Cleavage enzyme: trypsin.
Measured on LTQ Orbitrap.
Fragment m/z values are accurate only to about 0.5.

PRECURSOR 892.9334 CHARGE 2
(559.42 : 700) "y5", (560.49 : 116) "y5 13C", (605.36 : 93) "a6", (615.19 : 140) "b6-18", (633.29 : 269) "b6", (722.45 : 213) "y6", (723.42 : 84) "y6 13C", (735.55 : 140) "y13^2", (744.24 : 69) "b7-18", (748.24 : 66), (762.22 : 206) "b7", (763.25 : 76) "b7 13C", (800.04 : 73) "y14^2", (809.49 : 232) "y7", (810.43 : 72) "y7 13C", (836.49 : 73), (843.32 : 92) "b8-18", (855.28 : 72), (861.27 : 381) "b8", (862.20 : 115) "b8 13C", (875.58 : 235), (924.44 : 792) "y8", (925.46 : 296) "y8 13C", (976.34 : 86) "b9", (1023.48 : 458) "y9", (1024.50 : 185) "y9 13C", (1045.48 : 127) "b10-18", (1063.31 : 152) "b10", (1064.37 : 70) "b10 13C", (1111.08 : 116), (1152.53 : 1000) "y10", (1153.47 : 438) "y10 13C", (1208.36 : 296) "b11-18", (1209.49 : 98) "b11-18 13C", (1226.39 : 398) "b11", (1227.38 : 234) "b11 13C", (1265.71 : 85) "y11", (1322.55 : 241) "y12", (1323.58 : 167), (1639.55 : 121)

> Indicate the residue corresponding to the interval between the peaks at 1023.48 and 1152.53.
The gap is 129.05, which matches glutamate (E), residue mass 129.04.

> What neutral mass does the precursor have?
(m/z − 1.00728) × 2 = 1783.852 Da.

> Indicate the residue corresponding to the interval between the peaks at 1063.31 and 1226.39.
Taking the difference yields 163.08, in agreement with tyrosine (Y), residue mass 163.06.

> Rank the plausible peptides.
ADEFGIEVDSYPTTLK
Confidence: confident, 99%

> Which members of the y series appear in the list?
y5, y6, y7, y8, y9, y10, y11, y12, y13 and y14.

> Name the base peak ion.
The peak at m/z 1152.53 is the ion y10, which here means the last 10 residues (EVDSYPTTLK), charge 1+.

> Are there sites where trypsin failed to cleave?
None.